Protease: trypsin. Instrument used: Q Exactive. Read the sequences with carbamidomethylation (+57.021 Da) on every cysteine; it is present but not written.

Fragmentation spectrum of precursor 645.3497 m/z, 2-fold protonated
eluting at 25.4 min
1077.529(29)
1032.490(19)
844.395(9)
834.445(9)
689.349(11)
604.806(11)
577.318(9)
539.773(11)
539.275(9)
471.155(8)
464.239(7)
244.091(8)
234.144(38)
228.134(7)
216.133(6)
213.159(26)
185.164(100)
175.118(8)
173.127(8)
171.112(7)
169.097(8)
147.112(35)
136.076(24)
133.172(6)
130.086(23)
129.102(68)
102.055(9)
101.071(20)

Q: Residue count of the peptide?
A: 11 amino acid residues.

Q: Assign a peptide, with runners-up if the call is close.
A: VINEEKLTESK [99%]

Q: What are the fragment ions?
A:
102.055 imm E
129.102 y1-H2O+
130.086 y1-NH3+
147.112 y1+
185.164 a2+
213.159 b2+
216.133 y2-H2O+
228.134 internal-IN
234.144 y2+
244.091 internal-NE
464.239 y4+
539.275 y9++
539.773 y9++ 13C
577.318 y5+
834.445 y7+
1077.529 y9+

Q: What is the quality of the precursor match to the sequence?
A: Compared with the calculated m/z (645.3510), the error amounts to -2.0 ppm.